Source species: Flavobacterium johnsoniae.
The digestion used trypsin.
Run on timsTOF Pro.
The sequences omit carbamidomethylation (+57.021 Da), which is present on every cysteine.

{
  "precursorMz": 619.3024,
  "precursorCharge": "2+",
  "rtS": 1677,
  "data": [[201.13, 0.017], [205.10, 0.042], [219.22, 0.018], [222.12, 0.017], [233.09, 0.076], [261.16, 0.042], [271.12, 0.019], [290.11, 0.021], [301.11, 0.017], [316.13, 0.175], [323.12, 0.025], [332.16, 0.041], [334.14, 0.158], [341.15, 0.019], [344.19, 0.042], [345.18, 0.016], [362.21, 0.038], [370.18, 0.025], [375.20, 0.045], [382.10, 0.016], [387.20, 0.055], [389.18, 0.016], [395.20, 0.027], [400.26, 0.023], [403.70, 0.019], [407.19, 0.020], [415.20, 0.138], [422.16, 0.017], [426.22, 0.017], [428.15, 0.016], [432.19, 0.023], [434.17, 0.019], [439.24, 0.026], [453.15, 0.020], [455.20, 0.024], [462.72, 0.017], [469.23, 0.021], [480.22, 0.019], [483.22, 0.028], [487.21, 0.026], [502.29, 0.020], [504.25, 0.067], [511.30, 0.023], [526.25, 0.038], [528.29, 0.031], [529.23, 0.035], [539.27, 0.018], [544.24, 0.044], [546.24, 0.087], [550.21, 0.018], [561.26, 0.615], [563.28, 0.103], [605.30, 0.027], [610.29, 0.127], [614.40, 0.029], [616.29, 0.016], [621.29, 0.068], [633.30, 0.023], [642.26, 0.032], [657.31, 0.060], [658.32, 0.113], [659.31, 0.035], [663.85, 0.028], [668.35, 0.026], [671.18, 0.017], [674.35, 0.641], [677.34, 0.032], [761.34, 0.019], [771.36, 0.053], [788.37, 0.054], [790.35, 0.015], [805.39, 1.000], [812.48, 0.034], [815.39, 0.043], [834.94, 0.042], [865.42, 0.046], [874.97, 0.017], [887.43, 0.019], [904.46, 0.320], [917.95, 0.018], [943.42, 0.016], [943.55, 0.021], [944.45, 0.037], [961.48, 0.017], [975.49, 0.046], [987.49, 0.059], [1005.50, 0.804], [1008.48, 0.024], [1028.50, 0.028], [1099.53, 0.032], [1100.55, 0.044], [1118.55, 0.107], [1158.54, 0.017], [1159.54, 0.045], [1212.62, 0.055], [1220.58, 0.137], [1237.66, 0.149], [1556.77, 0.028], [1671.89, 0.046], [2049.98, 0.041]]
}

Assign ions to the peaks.
205.10 a2, 233.09 b2, 261.16 y2, 301.11 int. GEN, 316.13 b3-H2O, 334.14 b3, 375.20 y3, 415.20 b4-H2O, 487.21 y4-NH3, 504.25 y4, 544.24 y5-NH3, 546.24 b5-H2O, 561.26 y5, 610.29 precursor-H2O++, 674.35 y6, 677.34 b6, 788.37 y7-NH3, 805.39 y7, 887.43 y8-NH3, 904.46 y8, 987.49 y9-H2O, 1005.50 y9

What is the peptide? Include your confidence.
TMTVMLGENNK
Confidence: 0.99

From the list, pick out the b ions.
b2, b3 and b6.

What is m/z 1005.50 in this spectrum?
The ion at m/z 1005.50 is y9, corresponding to the last 9 residues (TVMLGENNK), charge 1+.